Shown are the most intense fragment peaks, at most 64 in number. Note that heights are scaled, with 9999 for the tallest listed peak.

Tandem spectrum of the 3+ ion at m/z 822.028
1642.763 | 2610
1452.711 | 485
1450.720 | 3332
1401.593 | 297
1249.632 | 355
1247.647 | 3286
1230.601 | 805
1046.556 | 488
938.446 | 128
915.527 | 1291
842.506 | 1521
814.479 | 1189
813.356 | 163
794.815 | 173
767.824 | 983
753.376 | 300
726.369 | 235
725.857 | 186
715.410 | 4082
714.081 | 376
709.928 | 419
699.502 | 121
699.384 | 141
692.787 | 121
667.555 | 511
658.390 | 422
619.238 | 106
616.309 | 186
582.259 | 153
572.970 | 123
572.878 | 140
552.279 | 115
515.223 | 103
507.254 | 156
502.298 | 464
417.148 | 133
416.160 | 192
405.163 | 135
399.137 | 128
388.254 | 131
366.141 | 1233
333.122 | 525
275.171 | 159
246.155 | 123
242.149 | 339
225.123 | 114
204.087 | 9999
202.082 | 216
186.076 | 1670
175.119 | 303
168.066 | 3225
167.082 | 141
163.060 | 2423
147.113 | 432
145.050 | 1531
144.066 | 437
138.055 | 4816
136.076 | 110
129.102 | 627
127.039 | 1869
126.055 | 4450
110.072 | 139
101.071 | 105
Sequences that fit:
  SN(+1216.42)MTVGGVNLQK, highly likely
Mods: an N-glycan of composition HexNAc2Hex5 on N2 | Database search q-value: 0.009 | Protein: Signal peptidase complex subunit 3 (Tb05.1P6.520, Q57ZR2) | Organism: Trypanosoma brucei
Peak identities: y_1 (147.113), y_2 (275.171), y_3 (388.254), y_4 (502.298), y_6 (658.390), y_7 (715.410), y_8 (814.479), y_9 (915.527), y_10 (1046.556), b_2 (202.082), b_3 (333.122), y_1-H2O (129.102), b_4-H2O (416.160), b_4-NH3 (417.148), b_5-H2O (515.223), ox HexNAc fragment (138.055), ox HexNAc fragment (144.066), ox HexNAc-2H2O (168.066), ox HexNAc-H2O (186.076), ox HexNAc (204.087), ox HexHexNAc (366.141), Y1^2 (725.857), Y0 (1247.647), Y1 (1450.720), int(LQ) (242.149), immonium Q (101.071)

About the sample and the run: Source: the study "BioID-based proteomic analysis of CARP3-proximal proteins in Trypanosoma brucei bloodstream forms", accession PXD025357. The analysed material came from Trypanosoma brucei. Conditions of this sample: material: cells; time: bloodstream form. Proteins were proteolysed with trypsin. These spectra were measured on Q Exactive. Charge deconvolution was applied to those fragments whose charge was readable.